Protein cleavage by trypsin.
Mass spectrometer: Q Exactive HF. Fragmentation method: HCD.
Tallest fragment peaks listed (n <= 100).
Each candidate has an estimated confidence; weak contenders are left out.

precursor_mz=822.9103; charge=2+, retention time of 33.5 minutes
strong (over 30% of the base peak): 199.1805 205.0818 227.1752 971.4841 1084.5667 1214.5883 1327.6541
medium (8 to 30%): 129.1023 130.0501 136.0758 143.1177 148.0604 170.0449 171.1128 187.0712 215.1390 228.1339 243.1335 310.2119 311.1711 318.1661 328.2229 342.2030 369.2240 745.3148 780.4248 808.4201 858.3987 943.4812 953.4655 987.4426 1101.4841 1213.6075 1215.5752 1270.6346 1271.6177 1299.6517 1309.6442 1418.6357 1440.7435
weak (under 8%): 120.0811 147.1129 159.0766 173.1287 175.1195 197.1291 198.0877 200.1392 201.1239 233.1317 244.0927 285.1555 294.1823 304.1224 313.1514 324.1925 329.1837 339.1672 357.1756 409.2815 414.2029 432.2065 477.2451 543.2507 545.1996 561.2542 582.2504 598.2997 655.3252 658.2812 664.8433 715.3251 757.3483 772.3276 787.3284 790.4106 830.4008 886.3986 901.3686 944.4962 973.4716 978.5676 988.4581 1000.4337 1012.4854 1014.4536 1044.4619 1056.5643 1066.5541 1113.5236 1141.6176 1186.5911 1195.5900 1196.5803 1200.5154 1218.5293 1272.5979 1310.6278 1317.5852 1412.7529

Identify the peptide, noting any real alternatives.
ILTVEDHYIEGGIGE
Confidence: 99%

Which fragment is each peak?
148.0604 is y(1), 205.0818 is y(2), 318.1661 is y(3), 432.2065 is y(5), 561.2542 is y(6), 1218.5293 is y(11), 1317.5852 is y(12), 1418.6357 is y(13), 227.1752 is b(2), 328.2229 is b(3), 808.4201 is b(7), 971.4841 is b(8), 1084.5667 is b(9), 1213.6075 is b(10), 1270.6346 is b(11), 1327.6541 is b(12), 1440.7435 is b(13), 130.0501 is y(1)-H2O, 187.0712 is y(2)-H2O, 357.1756 is y(4)-H2O, 414.2029 is y(5)-H2O, 1200.5154 is y(11)-H2O, 310.2119 is b(3)-H2O, 409.2815 is b(4)-H2O, 790.4106 is b(7)-H2O, 953.4655 is b(8)-H2O, 477.2451 is b(8)-H2O++, 1066.5541 is b(9)-H2O, 1195.5900 is b(10)-H2O, 598.2997 is b(10)-H2O++, 1309.6442 is b(12)-H2O, 655.3252 is b(12)-H2O++, 199.1805 is a(2), 780.4248 is a(7), 1299.6517 is a(12), 143.1177 is GI-CO internal, 171.1128 is GI internal, 173.1287 is TV-CO internal, 197.1291 is LT-H2O internal, 201.1239 is TV internal, 215.1390 is LT internal, 228.1339 is GGI internal, 243.1335 is IE internal, 244.0927 is EGG internal, 285.1555 is GGIG internal, 545.1996 is EDHY internal, 136.0758 is imm. Y

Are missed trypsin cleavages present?
No.

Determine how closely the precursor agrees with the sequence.
The m/z should be 822.9094 in theory, so the error is +1.1 ppm.

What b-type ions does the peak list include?
b2, b3, b7, b8, b9, b10, b11, b12 and b13.